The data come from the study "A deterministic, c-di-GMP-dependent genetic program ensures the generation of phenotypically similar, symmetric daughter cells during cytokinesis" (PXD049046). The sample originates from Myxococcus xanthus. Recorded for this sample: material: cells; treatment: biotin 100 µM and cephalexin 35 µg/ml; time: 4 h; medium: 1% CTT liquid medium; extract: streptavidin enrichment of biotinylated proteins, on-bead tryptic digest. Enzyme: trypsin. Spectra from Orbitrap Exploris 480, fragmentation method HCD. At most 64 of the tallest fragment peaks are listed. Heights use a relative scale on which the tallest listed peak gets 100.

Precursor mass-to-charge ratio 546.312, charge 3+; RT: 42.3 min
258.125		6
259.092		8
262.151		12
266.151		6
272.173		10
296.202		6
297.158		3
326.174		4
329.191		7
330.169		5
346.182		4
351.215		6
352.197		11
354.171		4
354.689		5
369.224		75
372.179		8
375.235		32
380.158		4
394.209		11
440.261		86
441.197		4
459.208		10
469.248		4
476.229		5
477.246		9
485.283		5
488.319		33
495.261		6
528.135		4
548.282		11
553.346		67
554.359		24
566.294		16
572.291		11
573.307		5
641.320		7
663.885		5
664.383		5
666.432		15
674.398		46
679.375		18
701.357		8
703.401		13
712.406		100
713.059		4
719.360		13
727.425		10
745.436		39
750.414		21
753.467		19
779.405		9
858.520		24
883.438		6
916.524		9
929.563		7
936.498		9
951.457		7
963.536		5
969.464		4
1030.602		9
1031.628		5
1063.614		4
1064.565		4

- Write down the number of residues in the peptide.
  15 residues in total.

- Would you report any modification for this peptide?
  Negative.

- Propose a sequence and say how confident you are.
    NVPPAQTALAWLLSR (secure)

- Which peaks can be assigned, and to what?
  262.151 (y2) | 266.151 (internal PPA) | 297.158 (internal PAQ) | 329.191 (y5-NH3++) | 375.235 (y3) | 394.209 (internal PPAQ) | 488.319 (y4) | 566.294 (internal PPAQTA) | 663.885 (y12++) | 664.383 (y12++ isotope) | 674.398 (y5) | 703.401 (y13-H2O++) | 712.406 (y13++) | 727.425 (y6-H2O) | 745.436 (y6) | 779.405 (b8) | 858.520 (y7) | 929.563 (y8) | 1030.602 (y9)

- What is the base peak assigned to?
  m/z 712.406: y13++, the last 13 residues (PPAQTALAWLLSR), charge 2+.

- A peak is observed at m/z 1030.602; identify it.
  That's y9 at m/z 1030.602, in other words the last 9 residues (TALAWLLSR), charge 1+.